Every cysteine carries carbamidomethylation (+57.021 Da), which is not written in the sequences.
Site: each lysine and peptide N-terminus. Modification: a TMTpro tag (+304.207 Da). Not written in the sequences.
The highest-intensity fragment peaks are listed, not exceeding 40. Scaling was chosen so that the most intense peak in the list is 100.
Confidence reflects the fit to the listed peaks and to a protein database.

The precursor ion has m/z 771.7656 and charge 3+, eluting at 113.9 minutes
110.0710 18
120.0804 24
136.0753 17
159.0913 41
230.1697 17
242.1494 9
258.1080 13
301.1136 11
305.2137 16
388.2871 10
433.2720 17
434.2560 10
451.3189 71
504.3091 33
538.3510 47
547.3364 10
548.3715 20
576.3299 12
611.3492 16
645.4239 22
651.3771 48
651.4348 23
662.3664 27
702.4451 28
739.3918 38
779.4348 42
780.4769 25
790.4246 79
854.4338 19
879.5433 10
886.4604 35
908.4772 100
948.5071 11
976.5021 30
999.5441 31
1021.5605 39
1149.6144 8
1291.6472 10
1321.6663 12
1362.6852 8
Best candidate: QAFQELQGDLVELSK (probable, 90%)
Modifications: only the fixed ones
Molecular formula: C91[13C]14H171N21[15N]4O32
Calculated mass: 2312.2873 Da
Precursor mass error: -5.3 ppm
Cleavages seen: 13 of 14
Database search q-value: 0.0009
Taxon: Mus musculus
Fragment matches:
F immonium: 120.0804
int. LQ: 242.1494
int. QE: 258.1080
int. QGD: 301.1136
tag ion: 305.2137
b1: 433.2720
y1: 451.3189
b2: 504.3091
y2: 538.3510
b3: 651.3771
y3: 651.4348
b4: 779.4348
y4: 780.4769
y5: 879.5433
b5: 908.4772
b6: 1021.5605
b7: 1149.6144
b9: 1321.6663

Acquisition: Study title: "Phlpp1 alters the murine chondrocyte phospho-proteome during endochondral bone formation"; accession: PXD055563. Sample origin: Mus musculus. Sample details: material: chondrocytes; extract: total protein (unenriched); fraction: 02. The proteins had been digested by trypsin. Tandem mass spectra were obtained on Orbitrap Fusion Lumos.